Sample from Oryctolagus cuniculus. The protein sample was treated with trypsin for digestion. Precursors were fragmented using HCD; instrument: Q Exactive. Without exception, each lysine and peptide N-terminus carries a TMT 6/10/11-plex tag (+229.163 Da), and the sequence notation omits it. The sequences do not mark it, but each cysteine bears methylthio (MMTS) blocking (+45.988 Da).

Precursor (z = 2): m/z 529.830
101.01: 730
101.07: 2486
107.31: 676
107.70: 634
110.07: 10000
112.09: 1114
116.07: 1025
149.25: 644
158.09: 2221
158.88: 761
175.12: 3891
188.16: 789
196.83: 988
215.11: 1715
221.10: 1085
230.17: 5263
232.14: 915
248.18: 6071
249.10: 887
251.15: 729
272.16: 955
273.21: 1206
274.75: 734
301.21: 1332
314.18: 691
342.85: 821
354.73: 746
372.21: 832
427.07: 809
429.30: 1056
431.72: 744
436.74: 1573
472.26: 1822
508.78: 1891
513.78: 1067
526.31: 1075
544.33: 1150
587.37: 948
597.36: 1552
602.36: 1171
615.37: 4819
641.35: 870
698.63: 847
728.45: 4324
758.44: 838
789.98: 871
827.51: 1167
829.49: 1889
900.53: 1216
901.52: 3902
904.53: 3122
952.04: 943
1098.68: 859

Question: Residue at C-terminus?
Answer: Arginine (R).

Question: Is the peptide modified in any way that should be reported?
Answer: None.

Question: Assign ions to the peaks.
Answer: cleaved tag 230.17 | b5+ 615.37 | b6+ 728.45 | y1+ 175.12 | y1-NH3+ 158.09 | y2-NH3+ 215.11 | b5-H2O+ 597.36 | b1+ 301.21 | a1+ 273.21 | y6+ 602.36 | b7+ 827.51 | b4+ 544.33 | immonium R-NH3 112.09 | b4-H2O+ 526.31 | a3+ 429.30 | internal-SAL 272.16 | a5+ 587.37 | y2+ 232.14 | y8+ 758.44 | y3-NH3+ 314.18

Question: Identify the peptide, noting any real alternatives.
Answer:
1. AGVSALVGR	high, 99%

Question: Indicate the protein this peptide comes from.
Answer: Cullin-4A (CUL4A, G1SXJ6), residues 9 to 17.

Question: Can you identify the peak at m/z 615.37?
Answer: What appears at m/z 615.37 is b5+, namely the first 5 residues (AGVSA), charge 1+.